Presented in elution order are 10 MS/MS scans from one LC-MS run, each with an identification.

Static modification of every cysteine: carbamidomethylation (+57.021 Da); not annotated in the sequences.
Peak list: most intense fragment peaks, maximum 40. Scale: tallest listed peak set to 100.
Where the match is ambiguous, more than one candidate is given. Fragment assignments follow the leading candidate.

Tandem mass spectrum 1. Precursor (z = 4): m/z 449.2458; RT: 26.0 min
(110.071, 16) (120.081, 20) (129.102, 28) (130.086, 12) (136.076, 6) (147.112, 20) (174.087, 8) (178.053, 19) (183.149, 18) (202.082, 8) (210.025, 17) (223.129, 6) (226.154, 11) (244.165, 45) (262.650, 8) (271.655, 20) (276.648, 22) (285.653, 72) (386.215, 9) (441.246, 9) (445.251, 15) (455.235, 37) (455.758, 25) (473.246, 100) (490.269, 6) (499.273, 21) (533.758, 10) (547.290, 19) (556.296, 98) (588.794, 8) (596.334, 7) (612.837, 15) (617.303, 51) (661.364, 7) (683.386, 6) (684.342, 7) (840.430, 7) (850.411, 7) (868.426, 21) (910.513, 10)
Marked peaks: 129.10 (y1-H2O); 130.09 (y1-NH3); 147.11 (y1); 174.09 (int NS-CO); 202.08 (int NS); 226.15 (y2-H2O); 244.17 (y2); 276.65 (b6-H2O++); 285.65 (b6++); 386.22 (b4); 441.25 (y13+++); 445.25 (a5); 455.24 (b5-H2O); 455.76 (y9++); 473.25 (b5); 490.27 (y10-H2O++); 499.27 (y10++); 547.29 (y11-H2O++); 556.30 (y11++); 612.84 (y12++); 661.36 (y13++); 683.39 (b7); 910.51 (y9)
ID: GRTASPINSPARGTPSPK
ID confidence: probable
Calculated mass: 1792.9544 Da
Precursor error: -0.2 ppm

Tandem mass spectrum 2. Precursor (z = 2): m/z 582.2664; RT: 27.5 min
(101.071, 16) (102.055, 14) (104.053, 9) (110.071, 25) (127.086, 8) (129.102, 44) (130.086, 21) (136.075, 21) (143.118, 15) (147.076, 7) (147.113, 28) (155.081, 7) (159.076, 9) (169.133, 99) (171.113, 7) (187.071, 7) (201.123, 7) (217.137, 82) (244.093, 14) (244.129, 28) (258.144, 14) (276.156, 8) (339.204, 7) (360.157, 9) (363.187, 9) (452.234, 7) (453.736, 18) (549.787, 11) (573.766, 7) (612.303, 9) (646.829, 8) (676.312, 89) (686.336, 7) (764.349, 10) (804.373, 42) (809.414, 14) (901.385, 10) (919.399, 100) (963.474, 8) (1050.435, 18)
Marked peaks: 102.06 (immonium E); 104.05 (immonium M); 129.10 (y1-H2O); 130.09 (y1-NH3); 147.11 (y1); 217.14 (a2); 244.09 (int DGA); 258.14 (y2-H2O); 276.16 (y2); 360.16 (b3); 363.19 (y3); 676.31 (y6); 804.37 (y8); 901.39 (y9-H2O); 919.40 (y9); 1050.44 (y10)
ID: LMDGAPSESEK
ID confidence: confident
Calculated mass: 1162.5176 Da
Precursor error: +0.6 ppm

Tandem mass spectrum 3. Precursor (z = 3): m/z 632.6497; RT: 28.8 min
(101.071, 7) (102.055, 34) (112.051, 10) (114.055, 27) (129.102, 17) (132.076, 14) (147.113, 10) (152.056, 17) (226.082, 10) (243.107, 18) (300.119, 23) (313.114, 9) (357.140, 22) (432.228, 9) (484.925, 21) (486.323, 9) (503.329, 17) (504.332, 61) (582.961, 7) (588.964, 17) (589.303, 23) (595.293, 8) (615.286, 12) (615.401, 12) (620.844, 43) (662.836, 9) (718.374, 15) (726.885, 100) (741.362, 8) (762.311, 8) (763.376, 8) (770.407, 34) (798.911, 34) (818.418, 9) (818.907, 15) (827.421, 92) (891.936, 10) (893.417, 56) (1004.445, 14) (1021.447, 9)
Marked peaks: 102.06 (immonium E); 114.06 (b1); 129.10 (y1-H2O); 147.11 (y1); 300.12 (b3); 357.14 (b4); 620.84 (y13++); 718.37 (y15-NH3++); 726.89 (y15++); 770.41 (y16++); 798.91 (y17++); 818.42 (y18-H2O++); 818.91 (y18-NH3++); 827.42 (y18++); 891.94 (y19++)
ID: [+42.0106]-AEGGSPDGRAGPGSAGRNLK
ID confidence: probable
Calculated mass: 1894.9246 Da
Precursor error: +1.4 ppm

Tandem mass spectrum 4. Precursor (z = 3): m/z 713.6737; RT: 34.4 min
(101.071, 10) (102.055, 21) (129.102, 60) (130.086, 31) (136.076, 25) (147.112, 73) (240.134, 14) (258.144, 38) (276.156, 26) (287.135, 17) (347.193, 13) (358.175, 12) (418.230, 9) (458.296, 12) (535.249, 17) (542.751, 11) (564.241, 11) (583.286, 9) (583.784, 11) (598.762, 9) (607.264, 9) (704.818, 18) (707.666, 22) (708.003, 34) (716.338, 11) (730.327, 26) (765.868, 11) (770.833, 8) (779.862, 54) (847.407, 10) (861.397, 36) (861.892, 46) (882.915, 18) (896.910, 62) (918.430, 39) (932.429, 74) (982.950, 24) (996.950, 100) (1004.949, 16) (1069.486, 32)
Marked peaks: 101.07 (immonium Q); 102.06 (immonium E); 129.10 (y1-H2O); 130.09 (y1-NH3); 136.08 (immonium Y); 147.11 (y1); 258.14 (y2-H2O); 276.16 (y2); 287.14 (int SQA); 347.19 (y3); 418.23 (y4); 583.29 (b6-NH3); 707.67 (parent-H2O+++); 708.00 (parent-NH3+++); 730.33 (b13++); 779.86 (b14++); 861.40 (b15++); 861.89 (b15++ M+1); 896.91 (b16++); 932.43 (b17++); 996.95 (b18++); 1004.95 (y18-NH3++)
ID: IGGSERCPRCSQAVYAAEK
ID confidence: probable
Calculated mass: 2137.9997 Da
Precursor error: -0.2 ppm

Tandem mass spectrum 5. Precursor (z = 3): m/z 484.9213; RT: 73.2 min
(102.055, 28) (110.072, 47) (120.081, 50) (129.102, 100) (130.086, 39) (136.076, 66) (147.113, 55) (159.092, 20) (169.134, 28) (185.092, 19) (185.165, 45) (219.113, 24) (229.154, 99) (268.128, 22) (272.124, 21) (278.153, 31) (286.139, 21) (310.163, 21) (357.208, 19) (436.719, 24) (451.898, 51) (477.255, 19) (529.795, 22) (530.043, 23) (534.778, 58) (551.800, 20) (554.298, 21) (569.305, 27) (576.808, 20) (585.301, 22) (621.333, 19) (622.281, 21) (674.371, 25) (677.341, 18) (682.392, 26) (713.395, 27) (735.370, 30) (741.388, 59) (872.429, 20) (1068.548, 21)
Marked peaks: 102.06 (immonium E); 110.07 (immonium H); 129.10 (y1-H2O); 130.09 (y1-NH3); 147.11 (y1); 169.13 (a2); 268.13 (int PST-H2O); 278.15 (y2); 286.14 (int PST); 436.72 (y7++); 451.90 (y12+++); 534.78 (y9++); 585.30 (y10++); 622.28 (y5); 677.34 (y12++); 735.37 (y6); 872.43 (y7); 1068.55 (y9)
ID: VPSTPVHLTNEMK
ID confidence: confident
Calculated mass: 1451.7442 Da
Precursor error: -1.5 ppm

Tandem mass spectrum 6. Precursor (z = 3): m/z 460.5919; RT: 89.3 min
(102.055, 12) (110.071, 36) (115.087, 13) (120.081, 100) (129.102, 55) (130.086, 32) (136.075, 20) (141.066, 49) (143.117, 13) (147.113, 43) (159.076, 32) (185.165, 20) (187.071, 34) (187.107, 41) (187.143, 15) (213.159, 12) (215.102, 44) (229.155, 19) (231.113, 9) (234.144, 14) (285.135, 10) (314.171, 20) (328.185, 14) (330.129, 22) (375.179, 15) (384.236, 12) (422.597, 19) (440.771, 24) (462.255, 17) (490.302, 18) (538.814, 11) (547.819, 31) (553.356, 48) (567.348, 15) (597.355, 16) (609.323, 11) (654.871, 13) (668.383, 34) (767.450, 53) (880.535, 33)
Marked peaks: 110.07 (immonium H); 129.10 (y1-H2O); 130.09 (y1-NH3); 147.11 (y1); 159.08 (a2); 185.17 (int VI-CO); 187.07 (b2); 187.11 (int DV-CO); 213.16 (int VI); 215.10 (int DV); 314.17 (int VDV); 328.19 (int DVI); 330.13 (int DVD); 440.77 (y7++); 490.30 (y8++); 538.81 (y9-H2O++); 547.82 (y9++); 553.36 (y4); 597.36 (y10++); 654.87 (y11++); 668.38 (y5); 767.45 (y6); 880.54 (y7)
ID: ADVDVIVDLRHK
ID confidence: confident
Calculated mass: 1378.7569 Da
Precursor error: -2.2 ppm

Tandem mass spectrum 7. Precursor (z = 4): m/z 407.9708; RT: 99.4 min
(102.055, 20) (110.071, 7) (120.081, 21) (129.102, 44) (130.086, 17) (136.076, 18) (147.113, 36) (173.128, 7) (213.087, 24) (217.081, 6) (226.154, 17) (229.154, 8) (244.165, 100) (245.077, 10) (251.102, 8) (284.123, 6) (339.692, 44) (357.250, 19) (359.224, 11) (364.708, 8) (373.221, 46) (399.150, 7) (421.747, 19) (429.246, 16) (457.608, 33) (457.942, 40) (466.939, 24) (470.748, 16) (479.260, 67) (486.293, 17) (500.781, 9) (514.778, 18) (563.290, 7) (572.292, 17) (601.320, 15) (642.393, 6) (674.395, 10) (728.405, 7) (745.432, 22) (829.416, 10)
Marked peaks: 102.06 (immonium E); 120.08 (immonium F); 129.10 (y1-H2O); 130.09 (y1-NH3); 147.11 (y1); 213.09 (int PD); 217.08 (int DE-CO); 226.15 (y2-H2O); 244.17 (y2); 245.08 (int DE); 284.12 (int APD); 357.25 (y3); 364.71 (b6-NH3++); 373.22 (b6++); 399.15 (int PDAD); 421.75 (b7++); 470.75 (b8-NH3++); 479.26 (b8++); 486.29 (y4); 514.78 (b9++); 563.29 (b10-H2O++); 572.29 (b10++); 601.32 (y5); 674.40 (b5); 728.41 (b6-NH3); 745.43 (b6)
ID: KFRLEAPDADELPK
ID confidence: confident
Calculated mass: 1627.8570 Da
Precursor error: -1.8 ppm

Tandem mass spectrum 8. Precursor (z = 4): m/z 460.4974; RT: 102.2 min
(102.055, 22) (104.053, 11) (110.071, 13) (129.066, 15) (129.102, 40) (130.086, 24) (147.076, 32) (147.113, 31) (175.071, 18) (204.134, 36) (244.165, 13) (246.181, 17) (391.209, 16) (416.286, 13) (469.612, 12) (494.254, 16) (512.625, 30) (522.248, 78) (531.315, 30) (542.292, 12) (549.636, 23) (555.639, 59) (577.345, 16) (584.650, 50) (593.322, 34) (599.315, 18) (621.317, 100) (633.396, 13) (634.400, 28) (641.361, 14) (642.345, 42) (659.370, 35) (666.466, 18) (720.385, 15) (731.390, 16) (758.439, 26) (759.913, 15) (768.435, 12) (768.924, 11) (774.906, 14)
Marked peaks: 102.06 (immonium E); 110.07 (immonium H); 129.10 (y1-H2O); 130.09 (y1-NH3); 147.08 (a2); 147.11 (y1); 175.07 (b2); 204.13 (y2); 469.61 (y12+++); 512.63 (y13+++); 555.64 (y14+++); 584.65 (y15+++); 768.44 (y13++)
ID: SSEEAVREVHRLIEGK
ID confidence: probable
Calculated mass: 1837.9646 Da
Precursor error: -2.2 ppm

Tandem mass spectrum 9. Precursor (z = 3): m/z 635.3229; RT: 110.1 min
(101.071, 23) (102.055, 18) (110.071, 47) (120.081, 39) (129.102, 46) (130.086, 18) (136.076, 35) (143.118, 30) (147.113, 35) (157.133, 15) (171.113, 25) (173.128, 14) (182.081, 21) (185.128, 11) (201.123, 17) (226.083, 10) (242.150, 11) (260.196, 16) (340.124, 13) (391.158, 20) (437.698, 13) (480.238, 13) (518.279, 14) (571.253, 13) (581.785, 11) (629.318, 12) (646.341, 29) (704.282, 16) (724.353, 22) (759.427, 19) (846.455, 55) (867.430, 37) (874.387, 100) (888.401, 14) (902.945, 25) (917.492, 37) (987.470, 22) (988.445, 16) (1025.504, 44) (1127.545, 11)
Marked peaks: 101.07 (immonium Q); 102.06 (immonium E); 129.10 (y1-H2O); 130.09 (y1-NH3); 143.12 (a2); 147.11 (y1); 157.13 (int IA-CO); 171.11 (b2); 173.13 (int SL-CO); 185.13 (int IA); 201.12 (int SL); 242.15 (int LQ); 260.20 (y2); 437.70 (b8++); 518.28 (y4); 629.32 (parent-H2O+++); 646.34 (y5); 759.43 (y6); 846.46 (y7); 867.43 (y15++); 874.39 (b8); 902.95 (y16++); 917.49 (y8); 987.47 (b9)
ID: VASERDTDIASLQEELK
ID confidence: confident
Calculated mass: 1902.9535 Da
Precursor error: -3.5 ppm

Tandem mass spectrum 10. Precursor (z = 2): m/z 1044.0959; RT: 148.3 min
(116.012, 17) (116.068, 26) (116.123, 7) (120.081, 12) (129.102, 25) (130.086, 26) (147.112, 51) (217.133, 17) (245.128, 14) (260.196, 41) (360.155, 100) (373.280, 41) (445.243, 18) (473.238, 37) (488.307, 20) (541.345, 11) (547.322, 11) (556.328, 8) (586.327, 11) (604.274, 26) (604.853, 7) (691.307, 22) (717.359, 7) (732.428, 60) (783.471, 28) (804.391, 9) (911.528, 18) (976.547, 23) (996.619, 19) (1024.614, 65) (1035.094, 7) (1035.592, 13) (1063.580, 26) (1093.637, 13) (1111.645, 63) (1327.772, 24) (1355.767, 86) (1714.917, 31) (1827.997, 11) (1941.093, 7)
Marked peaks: 120.08 (immonium F); 129.10 (y1-H2O); 130.09 (y1-NH3); 147.11 (y1); 217.13 (int PF-CO); 245.13 (int PF); 260.20 (y2); 360.16 (int PFD); 373.28 (y3); 445.24 (int ISPF); 473.24 (int PFDL); 488.31 (y4); 541.35 (b5); 547.32 (b10-H2O++); 556.33 (b10++); 586.33 (int PFDLI); 604.27 (int PFPFD); 604.85 (b11++); 717.36 (int PFPFDL); 732.43 (y6); 783.47 (b7); 911.53 (b8); 976.55 (y8); 996.62 (a9); 1024.61 (b9); 1035.09 (parent-H2O++); 1035.59 (parent-NH3++); 1063.58 (y9); 1093.64 (b10-H2O); 1111.65 (b10); 1327.77 (a12); 1355.77 (b12); 1714.92 (b15); 1828.00 (b16); 1941.09 (b17)
ID: VAITRLEQISPFPFDLIK
ID confidence: confident
Calculated mass: 2086.1827 Da
Precursor error: -2.6 ppm

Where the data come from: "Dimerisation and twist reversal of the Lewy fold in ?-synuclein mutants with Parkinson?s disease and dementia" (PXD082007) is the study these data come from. Taxon: Homo sapiens. The sample: material: brain; extract: sarkosyl-insoluble fraction; method: label-free LC-MS/MS, Q Exactive Plus. Enzymatic digestion was performed using trypsin. Method used for fragmentation: HCD.